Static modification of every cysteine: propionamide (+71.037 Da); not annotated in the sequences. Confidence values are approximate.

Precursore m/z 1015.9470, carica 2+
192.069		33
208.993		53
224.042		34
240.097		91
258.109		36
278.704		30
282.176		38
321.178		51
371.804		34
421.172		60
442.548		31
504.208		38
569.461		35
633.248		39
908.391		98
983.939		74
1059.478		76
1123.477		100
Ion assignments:
* 321.178 = y3+ +SSK
* 258.109 = b2+ +(ac)-SQ
* 421.172 = b3+ +Y
* 908.391 = b7+
* 240.097 = b2-H2O+
* 504.208 = b4-H2O+
* 633.248 = b5-H2O+
Ranking:
- (ac)-SQYTEKEPSVM(ox)DQESSK	0.90
PTMs: acetylation on the N-terminus and oxidation on M11; Theoretical neutral mass: 2029.8786 Da; Mass error: +0.4 ppm; Bond coverage: 4 of 16; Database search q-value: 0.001; Organism: Mus musculus; Precursor neutral mass: 2029.879 Da; Stretches of unproven order: S1-Q2, T4-E7, P8-E14, S15-K17

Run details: The sample analysed here came from Mus musculus. The digest was prepared with trypsin.